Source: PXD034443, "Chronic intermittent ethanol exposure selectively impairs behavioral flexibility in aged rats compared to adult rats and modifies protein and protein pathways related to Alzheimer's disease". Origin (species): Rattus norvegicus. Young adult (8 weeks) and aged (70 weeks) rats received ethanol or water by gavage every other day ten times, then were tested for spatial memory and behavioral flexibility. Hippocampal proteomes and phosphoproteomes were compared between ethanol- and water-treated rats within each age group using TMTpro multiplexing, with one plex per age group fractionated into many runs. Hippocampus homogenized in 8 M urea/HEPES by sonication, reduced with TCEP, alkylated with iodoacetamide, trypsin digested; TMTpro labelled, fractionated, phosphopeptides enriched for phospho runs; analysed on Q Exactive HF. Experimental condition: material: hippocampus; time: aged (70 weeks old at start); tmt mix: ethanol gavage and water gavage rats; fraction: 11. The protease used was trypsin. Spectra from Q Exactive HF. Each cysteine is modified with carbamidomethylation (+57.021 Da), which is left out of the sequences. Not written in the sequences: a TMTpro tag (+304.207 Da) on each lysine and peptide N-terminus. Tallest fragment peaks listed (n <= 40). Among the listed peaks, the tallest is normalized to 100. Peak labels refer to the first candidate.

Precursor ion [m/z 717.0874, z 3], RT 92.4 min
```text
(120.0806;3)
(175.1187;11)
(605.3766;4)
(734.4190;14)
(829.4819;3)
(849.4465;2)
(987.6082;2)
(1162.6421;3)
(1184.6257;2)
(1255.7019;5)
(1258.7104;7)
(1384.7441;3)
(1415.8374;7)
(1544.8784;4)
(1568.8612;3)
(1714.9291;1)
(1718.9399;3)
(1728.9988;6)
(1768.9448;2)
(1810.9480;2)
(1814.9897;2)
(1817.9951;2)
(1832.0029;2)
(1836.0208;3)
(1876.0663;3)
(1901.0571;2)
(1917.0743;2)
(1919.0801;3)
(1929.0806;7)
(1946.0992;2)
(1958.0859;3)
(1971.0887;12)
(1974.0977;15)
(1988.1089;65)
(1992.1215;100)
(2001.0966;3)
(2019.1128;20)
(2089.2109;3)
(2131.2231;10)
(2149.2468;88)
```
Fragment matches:
y1+ +R 175.1187
y5+ 605.3766
y6+ +E 734.4190
y7+ +D 849.4465
y10+ +SLL 1162.6421
b3+ +KVE[+21.9819] 987.6082
b7+ 1415.8374
b8+ +E 1544.8784
b9++ +L 829.4819
b10+ +A 1728.9988
b11+ +F 1876.0663
precursor+ 2149.2468
immonium F 120.0806
Best hit: KVESLLDELAFVR with a sodium ion in place of a proton (+21.982 Da); the site is not settled
How sure: 90%
From protein: Alpha-internexin (Ina, P23565); Protein positions: 216-228; Organism: Rattus norvegicus; Precursor neutral mass: 2148.240 Da